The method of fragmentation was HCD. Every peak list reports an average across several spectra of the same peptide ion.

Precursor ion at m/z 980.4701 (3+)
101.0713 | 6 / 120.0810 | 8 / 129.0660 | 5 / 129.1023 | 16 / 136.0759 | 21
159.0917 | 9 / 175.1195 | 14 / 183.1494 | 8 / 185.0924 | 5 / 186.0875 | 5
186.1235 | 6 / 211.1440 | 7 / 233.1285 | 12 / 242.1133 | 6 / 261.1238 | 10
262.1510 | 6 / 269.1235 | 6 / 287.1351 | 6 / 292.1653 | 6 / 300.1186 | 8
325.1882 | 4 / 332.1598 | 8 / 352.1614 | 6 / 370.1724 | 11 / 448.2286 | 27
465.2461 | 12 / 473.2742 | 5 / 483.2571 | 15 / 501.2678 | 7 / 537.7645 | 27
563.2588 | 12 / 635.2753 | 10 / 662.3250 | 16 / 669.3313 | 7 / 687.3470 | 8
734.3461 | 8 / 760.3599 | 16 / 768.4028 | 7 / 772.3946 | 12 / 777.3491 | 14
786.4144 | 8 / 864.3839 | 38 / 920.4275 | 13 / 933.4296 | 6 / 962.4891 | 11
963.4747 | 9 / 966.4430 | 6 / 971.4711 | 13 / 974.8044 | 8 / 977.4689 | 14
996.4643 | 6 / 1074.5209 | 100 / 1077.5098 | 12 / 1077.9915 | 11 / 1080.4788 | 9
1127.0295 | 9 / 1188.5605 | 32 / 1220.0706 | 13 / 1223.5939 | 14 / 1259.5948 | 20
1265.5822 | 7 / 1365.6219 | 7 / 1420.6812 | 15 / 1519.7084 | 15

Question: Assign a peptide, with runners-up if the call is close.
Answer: GAGTTLWVYKGNGDPYANPLSDVDWSR - 0.99

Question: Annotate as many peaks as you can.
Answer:
101.07,a2
129.07,b2
136.08,imm(Y)
159.09,imm(W)
175.12,y1
183.15,int(PL-CO)
186.09,b3
186.12,int(KG)
211.14,int(PL)
233.13,int(PY-CO)
261.12,int(PY)
262.15,y2
269.12,b4-H2O
287.14,b4
292.17,int(YK)
325.19,int(NPL)
332.16,int(PYA)
370.17,b5-H2O
448.23,y3
473.27,a6
483.26,b6-H2O
501.27,b6
537.76,y9^2+
563.26,y4
662.33,y5
669.33,b7-H2O
687.35,b7
760.36,y13^2+
768.40,b8-H2O
777.35,y6
786.41,b8
864.38,y7
974.80,precursor-NH3^3+
977.47,y8
1074.52,y9
1077.51,y19^2+
1127.03,y20^2+
1188.56,y10
1220.07,y21^2+
1259.59,y11
1420.68,b14
1519.71,y13

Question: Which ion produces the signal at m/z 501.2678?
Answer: The peak at m/z 501.2678 is the ion b6, which here means the first 6 residues (GAGTTL), charge 1+.

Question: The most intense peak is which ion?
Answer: That peak, m/z 1074.5209, is y9: the last 9 residues (PLSDVDWSR), charge 1+.